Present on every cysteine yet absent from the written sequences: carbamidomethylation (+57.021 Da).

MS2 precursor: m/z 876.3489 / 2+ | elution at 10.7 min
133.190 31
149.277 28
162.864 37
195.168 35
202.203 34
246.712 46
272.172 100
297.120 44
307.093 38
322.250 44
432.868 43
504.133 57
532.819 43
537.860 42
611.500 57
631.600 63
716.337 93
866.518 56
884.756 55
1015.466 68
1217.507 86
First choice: SGCTEDSGGGQGSGGGEPR [60%]
Observed mass: 1750.683 Da
Annotated peaks: 272.17: y2 | 716.34: y8 | 1015.47: y12 | 1217.51: y14

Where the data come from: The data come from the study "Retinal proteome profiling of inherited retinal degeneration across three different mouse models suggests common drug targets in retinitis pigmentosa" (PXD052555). The sample was prepared from Mus musculus. Sample conditions: material: retina; genotype: wild type; health: healthy; time: postnatal day 38; setting: dark rearing to postnatal day 28, then cyclic light rearing for 9 days; sex: male. Proteolysis: trypsin. Tandem mass spectra were obtained on Q Exactive by means of HCD fragmentation.